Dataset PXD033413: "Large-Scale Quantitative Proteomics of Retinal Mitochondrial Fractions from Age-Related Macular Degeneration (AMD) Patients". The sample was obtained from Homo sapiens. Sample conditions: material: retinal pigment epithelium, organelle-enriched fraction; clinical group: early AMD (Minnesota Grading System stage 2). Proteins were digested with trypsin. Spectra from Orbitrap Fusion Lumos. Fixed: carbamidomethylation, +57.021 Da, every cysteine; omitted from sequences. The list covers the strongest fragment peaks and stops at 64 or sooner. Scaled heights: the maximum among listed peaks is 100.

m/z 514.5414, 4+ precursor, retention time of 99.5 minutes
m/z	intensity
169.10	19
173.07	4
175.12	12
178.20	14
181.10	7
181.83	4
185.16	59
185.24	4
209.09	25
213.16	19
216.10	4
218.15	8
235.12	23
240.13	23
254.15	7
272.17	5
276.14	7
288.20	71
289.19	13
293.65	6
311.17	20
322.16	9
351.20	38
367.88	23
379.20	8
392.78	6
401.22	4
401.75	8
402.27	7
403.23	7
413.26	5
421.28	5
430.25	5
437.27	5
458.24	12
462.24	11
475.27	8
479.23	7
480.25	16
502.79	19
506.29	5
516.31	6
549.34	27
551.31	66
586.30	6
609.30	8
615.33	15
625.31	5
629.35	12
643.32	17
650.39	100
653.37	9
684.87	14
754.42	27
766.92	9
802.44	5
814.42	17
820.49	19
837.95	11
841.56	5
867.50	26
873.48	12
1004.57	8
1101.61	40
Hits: {"VIPAAAFQGVPHLTHLDLR": "99%"}
PTMs: none
Theoretical neutral mass: 2054.1425 Da
Error: -2.9 ppm
Intensity explained: 56%
Protein: Chondroadherin-like protein (CHADL, Q6NUI6)
Position in protein: 76-94
Organism: Homo sapiens
Neutral mass: 2054.136 Da
Order taken from the database: V1-I2, F7-Q8, G9-V10
Peak labels: {"175.12": "y1", "288.20": "y2", "403.23": "y3", "516.31": "y4", "653.37": "y5", "754.42": "y6", "867.50": "y7", "1004.57": "y8", "502.79": "y8 2+", "1101.61": "y9", "551.31": "y9 2+", "367.88": "y9 3+", "629.35": "y11 2+", "766.92": "y13 2+", "802.44": "y14 2+", "837.95": "y15 2+", "873.48": "y16 2+", "213.16": "b2", "684.87": "y12-NH3 2+", "185.16": "a2", "169.10": "int. PA", "235.12": "int. PH", "240.13": "int. PAA", "254.15": "int. GVP", "276.14": "int. FQ", "311.17": "int. PAAA", "458.24": "int. PAAAF", "586.30": "int. PAAAFQ"}